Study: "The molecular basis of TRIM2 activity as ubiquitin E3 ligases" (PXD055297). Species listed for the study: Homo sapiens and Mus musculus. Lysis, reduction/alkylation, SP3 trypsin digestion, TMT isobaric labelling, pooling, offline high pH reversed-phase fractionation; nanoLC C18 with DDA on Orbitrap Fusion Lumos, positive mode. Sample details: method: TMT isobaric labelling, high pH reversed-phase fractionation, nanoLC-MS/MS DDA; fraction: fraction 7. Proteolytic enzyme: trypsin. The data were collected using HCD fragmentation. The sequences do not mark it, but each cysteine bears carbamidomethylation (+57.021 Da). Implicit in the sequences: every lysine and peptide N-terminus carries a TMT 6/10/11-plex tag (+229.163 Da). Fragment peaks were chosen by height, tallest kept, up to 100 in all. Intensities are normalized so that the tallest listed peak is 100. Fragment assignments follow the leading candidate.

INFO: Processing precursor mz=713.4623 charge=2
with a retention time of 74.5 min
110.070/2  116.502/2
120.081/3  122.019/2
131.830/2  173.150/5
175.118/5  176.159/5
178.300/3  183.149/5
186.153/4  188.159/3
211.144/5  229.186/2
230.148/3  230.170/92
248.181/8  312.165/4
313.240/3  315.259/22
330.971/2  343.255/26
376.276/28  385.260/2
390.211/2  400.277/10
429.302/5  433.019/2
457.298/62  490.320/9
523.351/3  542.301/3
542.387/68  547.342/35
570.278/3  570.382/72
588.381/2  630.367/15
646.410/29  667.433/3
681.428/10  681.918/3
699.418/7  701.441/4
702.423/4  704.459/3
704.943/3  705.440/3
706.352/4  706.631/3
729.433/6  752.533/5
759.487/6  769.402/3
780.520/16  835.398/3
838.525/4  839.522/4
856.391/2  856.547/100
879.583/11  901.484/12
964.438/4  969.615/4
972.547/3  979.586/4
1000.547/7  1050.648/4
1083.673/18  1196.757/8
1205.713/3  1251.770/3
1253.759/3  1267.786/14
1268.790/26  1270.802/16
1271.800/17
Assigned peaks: internal-IP-CO (183.15), internal-IP (211.14), tag ion (230.17), a1 (315.26), b1 (343.26), y1 (376.28), b2 (400.28), a3 (429.30), b3 (457.30), y2 (490.32), a4 (542.39), y3 (547.34), b4 (570.38), y4 (646.41), b5 (667.43), parent-H2O++ (704.46), y5 (759.49), b6 (780.52), y6-NH3 (839.52), y6 (856.55), b7 (879.58), b9 (1050.65), y9 (1083.67)
Leading candidate: LGGIPIVGNK (confident)
Mods: only the fixed ones
Chemical formula: C60[13C]8H118N14[15N]2O16
Mass error: -1.4 ppm
Bond coverage: 9 of 9
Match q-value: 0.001
Source protein: Armadillo repeat-containing protein 10 (Armc10, Q9D0L7)
Protein's organism: Mus musculus
Neutral mass: 1424.910 Da
Order not fixed by the main ion series: none